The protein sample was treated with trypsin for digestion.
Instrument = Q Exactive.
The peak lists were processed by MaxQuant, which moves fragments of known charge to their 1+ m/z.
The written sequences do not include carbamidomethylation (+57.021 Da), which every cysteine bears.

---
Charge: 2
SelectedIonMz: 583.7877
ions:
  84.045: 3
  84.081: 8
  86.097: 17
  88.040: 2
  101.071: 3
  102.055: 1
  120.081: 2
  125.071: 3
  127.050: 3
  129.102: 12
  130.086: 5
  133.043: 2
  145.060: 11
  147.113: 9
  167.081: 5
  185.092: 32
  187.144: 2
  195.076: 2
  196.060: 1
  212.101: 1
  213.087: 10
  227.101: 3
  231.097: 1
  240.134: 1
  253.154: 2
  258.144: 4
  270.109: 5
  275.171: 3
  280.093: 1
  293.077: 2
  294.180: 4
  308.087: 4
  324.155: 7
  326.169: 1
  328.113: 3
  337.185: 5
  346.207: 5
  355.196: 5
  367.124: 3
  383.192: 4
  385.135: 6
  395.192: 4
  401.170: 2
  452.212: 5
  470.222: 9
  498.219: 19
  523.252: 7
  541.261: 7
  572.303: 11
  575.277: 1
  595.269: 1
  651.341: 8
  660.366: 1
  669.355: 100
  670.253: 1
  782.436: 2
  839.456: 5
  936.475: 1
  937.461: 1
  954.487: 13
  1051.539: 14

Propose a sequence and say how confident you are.
- DPN(deam)GLPPEAQK: 99%

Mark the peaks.
Imm-E-H2O = 84.045, Imm-K-NH3 = 84.081, Imm-L/I = 86.097, a(1) = 88.040, Imm-Q = 101.071, Imm-E = 102.055, y(1)-H2O = 129.102, y(1)-NH3 = 130.086, y(1) = 147.113, a(2) = 185.092, b(2)-H2O = 195.076, b(2) = 213.087, internal PE = 227.101, y(2)-NH3 = 258.144, internal PN(deam)G = 270.109, y(2) = 275.171, internal PPE = 324.155, b(3) = 328.113, y(3) = 346.207, b(4)-H2O = 367.124, internal PN(deam)GL = 383.192, b(4) = 385.135, internal PPEA = 395.192, a(5) = 470.222, b(5) = 498.219, internal PPEAQ = 523.252, y(5) = 572.303, precursor-NH3 2+ = 575.277, b(6) = 595.269, y(6)-H2O = 651.341, y(6) = 669.355, y(7) = 782.436, y(8) = 839.456, y(9)-H2O = 936.475, y(9)-NH3 = 937.461, y(9) = 954.487, y(10) = 1051.539

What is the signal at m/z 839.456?
Ion y(8) is the peak at m/z 839.456: the last 8 residues (GLPPEAQK), charge 1+.

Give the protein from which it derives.
Retinol-binding protein 4 (RBP4, P02753), residues 158 to 168.

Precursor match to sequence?
Expected m/z 583.7880; deviation -0.6 ppm.